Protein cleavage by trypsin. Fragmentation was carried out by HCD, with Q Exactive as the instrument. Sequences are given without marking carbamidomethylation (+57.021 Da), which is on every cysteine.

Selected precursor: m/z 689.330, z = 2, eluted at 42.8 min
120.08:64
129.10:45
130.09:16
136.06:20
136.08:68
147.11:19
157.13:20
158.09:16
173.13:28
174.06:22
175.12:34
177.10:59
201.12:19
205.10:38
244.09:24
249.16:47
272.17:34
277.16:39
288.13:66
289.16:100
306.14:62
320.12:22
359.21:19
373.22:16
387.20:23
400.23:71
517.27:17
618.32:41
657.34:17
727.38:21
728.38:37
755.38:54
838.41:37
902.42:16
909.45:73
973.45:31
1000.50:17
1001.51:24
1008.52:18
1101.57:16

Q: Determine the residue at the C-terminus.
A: Arginine (R)

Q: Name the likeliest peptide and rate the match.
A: GFTVAM[Oxidation]HTLDGGR, high, 99%

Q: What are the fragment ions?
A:
immonium F: 120.08
y1-NH3: 158.09
int. TV-CO: 173.13
y1: 175.12
a2: 177.10
int. TV: 201.12
b2: 205.10
b3-H2O: 288.13
y3: 289.16
b3: 306.14
b4-H2O: 387.20
y5: 517.27
y6: 618.32
precursor-CH4SO++: 657.34
y7: 755.38
y8: 902.42
y9-CH4SO: 909.45
y9: 973.45
y10-CH4SO: 1008.52

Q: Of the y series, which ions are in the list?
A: y1, y3, y5, y6, y7, y8 and y9.